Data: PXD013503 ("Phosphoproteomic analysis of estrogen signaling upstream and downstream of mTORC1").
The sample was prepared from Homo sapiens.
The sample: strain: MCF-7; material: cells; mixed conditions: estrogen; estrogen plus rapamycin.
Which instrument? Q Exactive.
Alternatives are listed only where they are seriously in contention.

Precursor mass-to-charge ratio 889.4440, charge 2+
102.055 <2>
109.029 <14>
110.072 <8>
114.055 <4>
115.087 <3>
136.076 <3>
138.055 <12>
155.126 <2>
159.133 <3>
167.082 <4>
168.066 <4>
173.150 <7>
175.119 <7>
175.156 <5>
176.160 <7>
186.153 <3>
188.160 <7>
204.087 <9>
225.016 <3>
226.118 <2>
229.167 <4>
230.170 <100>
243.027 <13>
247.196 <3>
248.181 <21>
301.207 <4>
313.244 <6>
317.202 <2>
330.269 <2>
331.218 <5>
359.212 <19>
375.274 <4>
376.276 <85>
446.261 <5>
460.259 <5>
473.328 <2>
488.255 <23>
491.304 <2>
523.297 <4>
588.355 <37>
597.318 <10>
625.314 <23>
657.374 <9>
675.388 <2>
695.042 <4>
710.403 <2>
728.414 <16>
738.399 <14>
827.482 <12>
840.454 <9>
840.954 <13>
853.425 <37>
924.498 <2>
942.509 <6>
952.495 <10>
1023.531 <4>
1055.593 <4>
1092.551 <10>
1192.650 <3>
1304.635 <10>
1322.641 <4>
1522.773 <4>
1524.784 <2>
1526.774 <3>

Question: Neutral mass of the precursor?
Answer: Multiplying (m/z − 1.00728) by 2 gives a neutral mass of 1776.873 Da.

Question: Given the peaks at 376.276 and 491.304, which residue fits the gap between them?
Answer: The peaks are 115.028 apart, matching aspartate (D) with residue mass 115.027.

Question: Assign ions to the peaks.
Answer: 102.055 [E immonium], 110.072 [H immonium], 230.170 [tag ion], 331.218 [a1], 359.212 [b1], 376.276 [y1], 460.259 [a2], 488.255 [b2], 491.304 [y2], 588.355 [y3], 597.318 [a3], 625.314 [b3], 657.374 [y4-H3PO4], 710.403 [a4], 728.414 [y5-H3PO4], 738.399 [b4], 827.482 [y6-H3PO4], 840.454 [prec-H3PO4++], 840.954 [prec-H3PO4++ isotope], 853.425 [b5], 924.498 [a6], 942.509 [y7-H3PO4], 952.495 [b6], 1023.531 [b7], 1055.593 [y8-H3PO4], 1092.551 [b8-H3PO4], 1192.650 [y9-H3PO4], 1304.635 [b10-H3PO4]

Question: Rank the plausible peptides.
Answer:
1. (+229.16)-EEHLDVAS(+79.97)PDK(+229.16) (confidence 99%)